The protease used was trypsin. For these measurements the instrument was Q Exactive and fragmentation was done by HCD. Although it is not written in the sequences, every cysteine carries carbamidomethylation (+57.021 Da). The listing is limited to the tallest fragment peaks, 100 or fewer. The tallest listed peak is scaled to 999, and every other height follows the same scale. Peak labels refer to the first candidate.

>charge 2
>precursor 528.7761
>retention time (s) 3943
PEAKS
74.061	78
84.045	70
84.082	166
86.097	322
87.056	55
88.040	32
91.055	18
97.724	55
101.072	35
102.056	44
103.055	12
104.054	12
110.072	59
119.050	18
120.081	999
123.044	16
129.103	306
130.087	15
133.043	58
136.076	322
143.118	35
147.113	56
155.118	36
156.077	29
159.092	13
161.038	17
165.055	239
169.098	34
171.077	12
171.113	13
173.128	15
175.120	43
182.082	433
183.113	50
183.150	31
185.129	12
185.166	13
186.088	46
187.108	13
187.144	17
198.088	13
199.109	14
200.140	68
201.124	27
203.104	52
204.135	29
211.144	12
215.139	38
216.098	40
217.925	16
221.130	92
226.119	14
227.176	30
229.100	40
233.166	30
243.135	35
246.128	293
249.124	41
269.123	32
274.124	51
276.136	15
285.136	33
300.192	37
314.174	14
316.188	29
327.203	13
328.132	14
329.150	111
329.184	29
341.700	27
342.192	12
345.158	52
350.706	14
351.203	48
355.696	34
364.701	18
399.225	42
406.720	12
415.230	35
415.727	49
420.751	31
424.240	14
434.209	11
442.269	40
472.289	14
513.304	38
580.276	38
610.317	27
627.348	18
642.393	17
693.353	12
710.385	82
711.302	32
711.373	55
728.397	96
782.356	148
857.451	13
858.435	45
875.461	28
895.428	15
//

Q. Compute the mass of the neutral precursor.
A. 1055.538 Da. Working: subtract the proton mass 1.00728 from the m/z, then multiply by 2.

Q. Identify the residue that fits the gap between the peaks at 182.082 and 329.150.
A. The interval measures 147.068 and matches phenylalanine (F), residue mass 147.068.

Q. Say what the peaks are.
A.
ion	m/z
imm. T	74.061
imm. E-H2O	84.045
imm. K-NH3	84.082
imm. L/I	86.097
imm. N	87.056
imm. E	102.056
imm. F	120.081
imm. Y	136.076
y(1)	182.082
b(2)-NH3	183.113
internal LA	185.129
internal AN	186.088
internal NT-H2O	198.088
b(2)	200.140
internal EL-CO	215.139
internal NT	216.098
internal TF-CO	221.130
internal EL	243.135
internal TF	249.124
b(6)++	314.174
y(2)	329.150
b(3)	329.184
b(7)-H2O++	355.696
b(7)++	364.701
b(4)	442.269
b(5)	513.304
b(6)-NH3	610.317
b(6)	627.348
b(7)-H2O	710.385
b(7)-NH3	711.373
b(7)	728.397
b(8)-H2O	857.451
b(8)-NH3	858.435
b(8)	875.461

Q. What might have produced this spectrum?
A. AKELANTFY
Confidence: confident, 98%

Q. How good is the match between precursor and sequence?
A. The expected m/z is 528.7717, making the error +8.4 ppm.

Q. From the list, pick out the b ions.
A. b2, b3, b4, b5, b6, b7 and b8.

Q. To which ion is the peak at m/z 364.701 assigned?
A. The ion b(7)++ gives the peak at m/z 364.701; it corresponds to the first 7 residues (AKELANT), charge 2+.